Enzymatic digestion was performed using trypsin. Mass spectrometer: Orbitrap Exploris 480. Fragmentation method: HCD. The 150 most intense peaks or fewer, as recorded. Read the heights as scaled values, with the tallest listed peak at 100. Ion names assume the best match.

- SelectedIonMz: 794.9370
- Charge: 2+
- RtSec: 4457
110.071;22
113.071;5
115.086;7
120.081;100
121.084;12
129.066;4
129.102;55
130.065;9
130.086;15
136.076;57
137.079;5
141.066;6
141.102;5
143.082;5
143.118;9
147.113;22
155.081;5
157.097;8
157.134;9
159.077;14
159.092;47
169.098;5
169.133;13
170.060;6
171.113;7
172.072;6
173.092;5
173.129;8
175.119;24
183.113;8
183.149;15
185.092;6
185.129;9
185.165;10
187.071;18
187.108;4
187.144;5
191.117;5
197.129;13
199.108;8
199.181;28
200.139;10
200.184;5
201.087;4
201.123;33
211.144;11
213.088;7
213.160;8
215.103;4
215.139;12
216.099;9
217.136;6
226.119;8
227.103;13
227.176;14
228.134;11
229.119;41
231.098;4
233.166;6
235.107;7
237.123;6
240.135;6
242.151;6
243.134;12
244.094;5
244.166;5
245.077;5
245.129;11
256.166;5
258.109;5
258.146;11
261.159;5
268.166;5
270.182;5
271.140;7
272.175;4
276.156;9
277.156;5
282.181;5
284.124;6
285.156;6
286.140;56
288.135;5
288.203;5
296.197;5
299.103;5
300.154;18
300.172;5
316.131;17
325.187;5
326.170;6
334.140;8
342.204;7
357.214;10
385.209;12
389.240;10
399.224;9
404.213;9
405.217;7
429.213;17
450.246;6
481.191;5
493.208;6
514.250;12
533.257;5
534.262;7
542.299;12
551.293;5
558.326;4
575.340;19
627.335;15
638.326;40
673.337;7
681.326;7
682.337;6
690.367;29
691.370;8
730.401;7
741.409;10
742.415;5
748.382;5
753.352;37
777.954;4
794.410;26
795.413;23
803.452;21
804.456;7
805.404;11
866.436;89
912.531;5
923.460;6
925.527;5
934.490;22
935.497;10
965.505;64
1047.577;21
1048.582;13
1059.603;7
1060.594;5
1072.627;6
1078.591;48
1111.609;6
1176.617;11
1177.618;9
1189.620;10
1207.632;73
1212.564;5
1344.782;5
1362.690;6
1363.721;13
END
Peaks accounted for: 147.113 -> y1 +K, 276.156 -> y2 +E, 389.240 -> y3 +I, 575.340 -> y5 +SV, 690.367 -> y6 +N(deam), 803.452 -> y7 +I, 934.490 -> y8 +M, 1047.577 -> y9 +L, 1176.617 -> y10 +E, 1362.690 -> y11 +W, 227.176 -> b2 +IL, 542.299 -> b4 +WE, 129.102 -> y1-H2O, 130.086 -> y1-NH3, 258.146 -> y2-H2O, 673.337 -> y6-NH3, 199.181 -> a2, 159.092 -> Imm-W, 200.184 -> a2+i, 691.370 -> y6+i, 804.456 -> y7+i, 935.497 -> y8+i, 1048.582 -> y9+i, 1177.618 -> y10+i
Best hit: ILWELMIN(deam)SVIEK
P(correct): 99%
Chemical formula: C74H121N15O21S | Calculated mass: 1587.8582 Da | Backbone bonds with an ion: 10 of 12 | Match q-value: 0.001 | Measured neutral mass: 1587.859 Da | Residues whose order the peaks leave open: S9-V10